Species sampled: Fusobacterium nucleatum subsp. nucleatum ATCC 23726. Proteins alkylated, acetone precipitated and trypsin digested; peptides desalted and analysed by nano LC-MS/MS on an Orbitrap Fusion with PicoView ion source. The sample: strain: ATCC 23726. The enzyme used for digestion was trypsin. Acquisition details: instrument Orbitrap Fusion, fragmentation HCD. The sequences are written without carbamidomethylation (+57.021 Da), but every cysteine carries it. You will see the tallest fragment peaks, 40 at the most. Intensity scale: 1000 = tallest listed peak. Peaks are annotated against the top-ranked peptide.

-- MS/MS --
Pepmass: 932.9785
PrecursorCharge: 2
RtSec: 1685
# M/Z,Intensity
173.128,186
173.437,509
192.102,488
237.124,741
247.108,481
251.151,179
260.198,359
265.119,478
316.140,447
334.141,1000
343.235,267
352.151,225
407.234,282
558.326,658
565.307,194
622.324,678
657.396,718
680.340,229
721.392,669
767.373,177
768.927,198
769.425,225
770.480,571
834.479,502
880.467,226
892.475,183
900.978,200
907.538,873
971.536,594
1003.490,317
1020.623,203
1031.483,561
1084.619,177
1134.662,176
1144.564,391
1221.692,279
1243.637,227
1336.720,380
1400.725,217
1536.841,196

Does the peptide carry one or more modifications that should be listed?
Yes, it carries oxidation on M14.

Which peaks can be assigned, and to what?
m/z 260.20: y2
m/z 407.23: y3
m/z 622.32: y5
m/z 721.39: y6
m/z 834.48: y7
m/z 971.54: y8
m/z 1084.62: y9
m/z 1400.73: y12
m/z 265.12: b2
m/z 352.15: b3
m/z 1031.48: b9
m/z 1144.56: b10
m/z 1243.64: b11
m/z 343.24: y3-CH4SO
m/z 558.33: y5-CH4SO
m/z 657.40: y6-CH4SO
m/z 770.48: y7-CH4SO
m/z 907.54: y8-CH4SO
m/z 1020.62: y9-CH4SO
m/z 1134.66: y10-CH4SO
m/z 1221.69: y11-CH4SO
m/z 1336.72: y12-CH4SO
m/z 1536.84: y14-CH4SO
m/z 247.11: b2-H2O
m/z 334.14: b3-H2O
m/z 237.12: a2
m/z 1003.49: a9
m/z 900.98: prec-CH4SO^2+
m/z 251.15: int. LH

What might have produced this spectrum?
YTSLDSNLHIVSQM(+15.99)LK, probability 99%